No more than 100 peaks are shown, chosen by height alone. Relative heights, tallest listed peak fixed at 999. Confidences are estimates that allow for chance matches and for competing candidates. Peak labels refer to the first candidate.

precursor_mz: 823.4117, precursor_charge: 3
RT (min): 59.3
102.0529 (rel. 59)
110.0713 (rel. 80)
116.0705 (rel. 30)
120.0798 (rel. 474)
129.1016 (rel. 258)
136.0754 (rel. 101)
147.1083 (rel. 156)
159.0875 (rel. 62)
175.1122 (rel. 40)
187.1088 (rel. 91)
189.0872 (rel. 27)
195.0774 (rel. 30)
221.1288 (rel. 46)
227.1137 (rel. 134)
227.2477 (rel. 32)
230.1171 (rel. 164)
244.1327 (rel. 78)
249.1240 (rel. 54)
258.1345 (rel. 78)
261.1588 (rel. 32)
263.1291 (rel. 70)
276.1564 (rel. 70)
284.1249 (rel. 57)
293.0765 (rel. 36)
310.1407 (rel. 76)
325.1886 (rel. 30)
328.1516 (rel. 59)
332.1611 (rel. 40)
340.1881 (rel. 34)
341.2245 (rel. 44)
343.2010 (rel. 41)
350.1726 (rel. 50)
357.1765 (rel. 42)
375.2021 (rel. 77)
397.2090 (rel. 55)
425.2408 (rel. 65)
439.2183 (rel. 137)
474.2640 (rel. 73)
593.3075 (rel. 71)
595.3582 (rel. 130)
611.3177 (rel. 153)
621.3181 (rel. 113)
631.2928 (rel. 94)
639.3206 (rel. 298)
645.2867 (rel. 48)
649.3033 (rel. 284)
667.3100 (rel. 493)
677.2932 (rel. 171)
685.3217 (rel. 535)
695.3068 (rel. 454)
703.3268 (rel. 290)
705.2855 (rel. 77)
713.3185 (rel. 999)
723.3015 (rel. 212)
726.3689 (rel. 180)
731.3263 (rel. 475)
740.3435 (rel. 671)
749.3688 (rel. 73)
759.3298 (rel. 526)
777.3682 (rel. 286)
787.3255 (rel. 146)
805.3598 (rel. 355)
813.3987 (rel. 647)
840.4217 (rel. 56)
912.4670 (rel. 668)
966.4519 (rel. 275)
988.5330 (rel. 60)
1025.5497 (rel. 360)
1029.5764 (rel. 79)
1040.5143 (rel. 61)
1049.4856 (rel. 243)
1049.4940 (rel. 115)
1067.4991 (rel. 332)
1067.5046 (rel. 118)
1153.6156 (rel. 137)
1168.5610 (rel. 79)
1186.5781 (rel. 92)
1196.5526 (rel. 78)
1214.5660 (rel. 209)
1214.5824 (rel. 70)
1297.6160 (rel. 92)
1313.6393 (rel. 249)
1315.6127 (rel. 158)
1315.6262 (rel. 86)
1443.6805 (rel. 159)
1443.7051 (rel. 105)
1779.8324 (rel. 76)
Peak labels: a1 102.0529, imm. F 120.0798, y1-H2O 129.1016, imm. Y 136.0754, y2 276.1564, PET-H2O internal 310.1407, PET internal 328.1516, TFT-H2O internal 332.1611, PIE internal 340.1881, TFT internal 350.1726, y3 439.2183, b5-H2O 593.3075, b5 611.3177, y5-H2O 621.3181, b11-H2O(2+) 649.3033, y6 726.3689, y7 813.3987, y8 912.4670, b8 966.4519, y9 1025.5497, b9-H2O 1049.4940, b9 1067.4991, y10 1153.6156, a10 1186.5781, b10-H2O 1196.5526, b10 1214.5660, b11-H2O 1297.6160, b11 1315.6127, b12 1443.6805
Proposed peptides:
#1 EDRPIEPETFTQLVSSSLYEK (0.99)
Mods: none; Share of listed intensity explained: 37%; Bond coverage: 11 of 20; Observed mass: 2467.213 Da

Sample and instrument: The proteins underwent trypsin digestion.